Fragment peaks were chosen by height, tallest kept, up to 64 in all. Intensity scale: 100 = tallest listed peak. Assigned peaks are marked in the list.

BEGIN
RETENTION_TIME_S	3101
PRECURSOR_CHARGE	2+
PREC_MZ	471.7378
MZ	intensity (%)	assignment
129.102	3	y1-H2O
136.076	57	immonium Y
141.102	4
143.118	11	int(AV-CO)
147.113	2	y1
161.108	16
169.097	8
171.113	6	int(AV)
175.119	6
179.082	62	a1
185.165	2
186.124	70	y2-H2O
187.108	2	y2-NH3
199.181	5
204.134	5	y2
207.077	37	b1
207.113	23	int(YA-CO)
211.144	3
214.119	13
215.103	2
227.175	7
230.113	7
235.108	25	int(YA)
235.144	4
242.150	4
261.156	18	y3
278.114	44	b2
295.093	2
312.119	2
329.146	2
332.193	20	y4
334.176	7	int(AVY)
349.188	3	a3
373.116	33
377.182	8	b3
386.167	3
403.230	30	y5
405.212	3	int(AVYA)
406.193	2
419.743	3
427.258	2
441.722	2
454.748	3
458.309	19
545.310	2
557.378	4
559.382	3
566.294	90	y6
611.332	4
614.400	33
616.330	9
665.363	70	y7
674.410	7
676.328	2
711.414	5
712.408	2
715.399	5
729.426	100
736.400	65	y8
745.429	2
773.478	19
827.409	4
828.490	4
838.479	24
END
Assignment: [Carbamyl]-YAVYAAGGK
Confidence in the match: 0.85
Modifications: carbamylation on the N-terminus
Molecular formula: C43H63N11O13
Monoisotopic mass: 941.4607 Da
Intensity explained: 63%
Cleavages seen: 8 of 8
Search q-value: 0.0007
Protein's organism: Dehalococcoides mccartyi
Order taken from the database: none

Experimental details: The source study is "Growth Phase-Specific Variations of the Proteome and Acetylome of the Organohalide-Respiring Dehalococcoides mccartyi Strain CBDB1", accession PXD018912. The sample material stems from Dehalococcoides mccartyi CBDB1. The study examines how the proteome and the lysine acetylome of the organohalide-respiring bacterium Dehalococcoides mccartyi strain CBDB1 change across growth phases when it grows on 1,2,3-trichlorobenzene. Triplicate cultures were harvested in exponential and stationary phase. A second experiment also covered the inoculum and a control culture without electron acceptor, alongside transcript quantification of reductive dehalogenase genes. Recorded for this sample: strain: CBDB1; material: cells; medium: carbonate-buffered synthetic medium with acetate, hydrogen and 1,2,3-trichlorobenzene. Digestion of the proteins employed trypsin.